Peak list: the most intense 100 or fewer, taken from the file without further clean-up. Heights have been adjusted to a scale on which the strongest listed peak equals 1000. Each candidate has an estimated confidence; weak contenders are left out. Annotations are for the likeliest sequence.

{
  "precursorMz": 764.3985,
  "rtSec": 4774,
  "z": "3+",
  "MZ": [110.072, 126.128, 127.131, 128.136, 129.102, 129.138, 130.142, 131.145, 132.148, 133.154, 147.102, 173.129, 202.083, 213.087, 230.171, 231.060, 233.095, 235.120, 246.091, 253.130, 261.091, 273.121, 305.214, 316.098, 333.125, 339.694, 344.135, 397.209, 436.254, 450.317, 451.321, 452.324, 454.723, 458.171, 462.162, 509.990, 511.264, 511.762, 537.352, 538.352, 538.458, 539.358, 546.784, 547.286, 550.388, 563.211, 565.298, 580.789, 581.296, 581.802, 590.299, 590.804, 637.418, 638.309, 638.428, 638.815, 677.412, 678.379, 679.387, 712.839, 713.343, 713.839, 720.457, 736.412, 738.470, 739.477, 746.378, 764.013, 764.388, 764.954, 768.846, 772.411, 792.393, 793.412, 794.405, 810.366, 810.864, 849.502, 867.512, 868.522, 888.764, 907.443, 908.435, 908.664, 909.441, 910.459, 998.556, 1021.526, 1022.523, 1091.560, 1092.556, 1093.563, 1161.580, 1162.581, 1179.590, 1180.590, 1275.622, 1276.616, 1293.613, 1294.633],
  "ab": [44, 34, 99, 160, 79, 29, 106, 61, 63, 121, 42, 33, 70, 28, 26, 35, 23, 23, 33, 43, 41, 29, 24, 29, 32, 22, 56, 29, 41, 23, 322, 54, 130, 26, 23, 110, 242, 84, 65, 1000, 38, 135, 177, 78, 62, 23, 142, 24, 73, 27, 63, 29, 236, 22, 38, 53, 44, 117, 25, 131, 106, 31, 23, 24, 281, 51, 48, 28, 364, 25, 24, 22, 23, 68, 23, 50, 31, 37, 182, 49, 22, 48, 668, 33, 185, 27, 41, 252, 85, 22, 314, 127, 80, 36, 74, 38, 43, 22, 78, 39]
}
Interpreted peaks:
* 451.32 = y1
* 538.35 = y2
* 637.42 = y3
* 738.47 = y4
* 867.51 = y5
* 998.56 = y6
* 436.25 = b1
* 565.30 = b2
* 678.38 = b3
* 793.41 = b4
* 908.44 = b5
* 1021.53 = b6
* 1092.56 = b7
* 1179.59 = b8
* 1293.61 = b9
* 720.46 = y4-H2O
* 849.50 = y5-H2O
* 1161.58 = b8-H2O
* 1275.62 = b9-H2O
* 764.39 = precursor 3+
* 202.08 = int. SN
* 231.06 = int. DD
* 233.10 = int. ME-CO
* 246.09 = int. NM
* 261.09 = int. ME
* 273.12 = int. ASN
* 333.13 = int. SNM
* 462.16 = int. SNME
* 305.21 = cleaved tag
* 126.13 = tag reporter
* 127.13 = tag reporter
* 128.14 = tag reporter
* 129.14 = tag reporter
* 130.14 = tag reporter
* 131.15 = tag reporter
* 132.15 = tag reporter
* 133.15 = tag reporter
* 452.32 = y1 isotope
* 539.36 = y2 isotope
* 638.43 = y3 isotope
* 679.39 = b3 isotope
* 739.48 = y4 isotope
* 794.41 = b4 isotope
* 868.52 = y5 isotope
* 909.44 = b5 isotope
* 910.46 = b5 2nd isotope
* 1022.52 = b6 isotope
* 1093.56 = b7 isotope
* 1162.58 = b8-H2O isotope
* 1180.59 = b8 isotope
* 1276.62 = b9-H2O isotope
* 1294.63 = b9 isotope
Best hit: (+304.21)-MEIDDLASNMETVSK(+304.21) [99%]
Modifications: a TMTpro tag on the N-terminus and a TMTpro tag on K15
Chemical formula: C84[13C]14H165N19[15N]4O34S2
Share of listed intensity explained: 71%
Cleavages seen: 14 of 14

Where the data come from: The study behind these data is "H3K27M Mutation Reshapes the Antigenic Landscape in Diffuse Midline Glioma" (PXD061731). The sample derives from Homo sapiens. Experimental condition: strain: BT245; material: cells; genotype: H3K27M mutant (parental); health: diffuse midline glioma, H3K27-altered; treatment: untreated; medium: tumour stem medium; extract: HLA class I immunoprecipitation (W6/32). enzyme=trypsin. Fragmentation was carried out by HCD, with Orbitrap Exploris 480 as the instrument.